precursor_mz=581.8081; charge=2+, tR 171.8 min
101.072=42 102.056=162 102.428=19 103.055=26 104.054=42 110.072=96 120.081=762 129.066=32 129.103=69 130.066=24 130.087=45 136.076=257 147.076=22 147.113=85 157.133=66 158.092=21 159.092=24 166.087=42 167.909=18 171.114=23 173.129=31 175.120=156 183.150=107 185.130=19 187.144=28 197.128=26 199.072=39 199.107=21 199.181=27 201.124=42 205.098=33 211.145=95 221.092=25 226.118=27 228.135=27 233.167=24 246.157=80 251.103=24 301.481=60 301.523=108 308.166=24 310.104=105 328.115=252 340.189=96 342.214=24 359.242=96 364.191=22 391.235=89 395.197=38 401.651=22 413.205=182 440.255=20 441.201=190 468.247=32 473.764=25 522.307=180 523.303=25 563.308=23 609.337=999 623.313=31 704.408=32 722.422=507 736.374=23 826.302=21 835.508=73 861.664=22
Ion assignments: 175.120 is y1; 246.157 is y2; 359.242 is y3; 522.307 is y4; 609.337 is y5; 722.422 is y6; 835.508 is y7; 199.072 is b2; 328.115 is b3; 441.201 is b4; 158.092 is y1-NH3; 342.214 is y3-NH3; 704.408 is y6-H2O; 310.104 is b3-H2O; 413.205 is a4; 157.133 is internal IA-CO; 173.129 is internal LS-CO; 185.130 is internal IA; 201.124 is internal LS; 251.103 is internal SY; 101.072 is imm(Q); 102.056 is imm(E); 136.076 is imm(Y)
First choice: [Gln->pyro-Glu]-QSELLSYIAR
Assignment confidence: 99%
Modified residues: cyclisation to pyroglutamate on the N-terminus; Elemental formula: C52H83N13O17; Theoretical neutral mass: 1161.6030 Da; Share of listed intensity explained: 59%; Backbone bonds with an ion: 8 of 9; Protein match: Tumor susceptibility 101 (UEVLD, A0A8V1A5C6); Location: 151-160; Organism: Gallus gallus; Precursor neutral mass: 1161.602 Da; Stretches of unproven order: Q1-S2

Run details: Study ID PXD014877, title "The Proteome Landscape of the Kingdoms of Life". The sample: organism: Gallus gallus; fraction: high-pH fraction 7. enzyme=trypsin. MS2 spectra: HCD, acquired on Q Exactive.